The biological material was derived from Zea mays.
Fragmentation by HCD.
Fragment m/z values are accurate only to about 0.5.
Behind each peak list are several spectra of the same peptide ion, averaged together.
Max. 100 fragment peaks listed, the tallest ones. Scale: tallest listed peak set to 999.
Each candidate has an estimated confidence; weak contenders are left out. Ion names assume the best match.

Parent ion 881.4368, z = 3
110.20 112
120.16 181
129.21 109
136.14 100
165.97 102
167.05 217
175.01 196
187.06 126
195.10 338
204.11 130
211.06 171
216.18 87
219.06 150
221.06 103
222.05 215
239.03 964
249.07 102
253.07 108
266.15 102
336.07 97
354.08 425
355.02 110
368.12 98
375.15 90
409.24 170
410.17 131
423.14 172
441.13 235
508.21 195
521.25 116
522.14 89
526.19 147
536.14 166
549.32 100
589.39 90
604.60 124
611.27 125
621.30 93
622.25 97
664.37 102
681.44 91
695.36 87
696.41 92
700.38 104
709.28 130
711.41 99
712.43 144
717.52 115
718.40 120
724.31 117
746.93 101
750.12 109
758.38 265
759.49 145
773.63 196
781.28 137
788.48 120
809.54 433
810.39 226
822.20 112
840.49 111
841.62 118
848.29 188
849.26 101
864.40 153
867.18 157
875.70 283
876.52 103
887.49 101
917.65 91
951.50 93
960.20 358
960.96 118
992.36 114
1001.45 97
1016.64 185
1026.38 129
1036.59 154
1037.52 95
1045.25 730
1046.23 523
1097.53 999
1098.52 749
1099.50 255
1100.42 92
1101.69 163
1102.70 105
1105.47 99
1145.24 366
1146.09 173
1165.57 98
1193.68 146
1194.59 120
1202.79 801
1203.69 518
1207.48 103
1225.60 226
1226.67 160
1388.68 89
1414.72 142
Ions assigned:
y1: 175.01
a2: 211.06
b2-H2O or b4^2+: 221.06
b2: 239.03
b3-H2O: 336.07
b3: 354.08
b3 M+1: 355.02
y3: 409.24
b4-H2O: 423.14
b4: 441.13
y4: 508.21
a5: 526.19
b5-H2O: 536.14
y9^2+: 549.32
b6: 611.27
y5: 621.30
b14-H2O^2+: 700.38
b14^2+: 709.28
b7: 724.31
y6: 758.38
y6 M+1: 759.49
b8: 781.28
y14^2+: 809.54
y15^2+: 867.18
precursor-H2O^3+: 875.70
y7: 887.49
y17^2+: 960.20
y18^2+: 1016.64
y19^2+: 1045.25
y9: 1097.53
y9 M+1: 1098.52
y20^2+: 1101.69
y21^2+: 1145.24
y22^2+: 1202.79
y10: 1225.60
y10 M+1: 1226.67
Proposed peptide: THDSIGLGEDGPTHQPIEHLVSFR, probability 0.99
Chemical formula: C115H176N34O38; Cleavages seen: 17 of 23; Protein match: Transketolase, chloroplastic (Q7SIC9); Order not fixed by the main ion series: T1-H2, G11-H14, P16-I17, S22-F23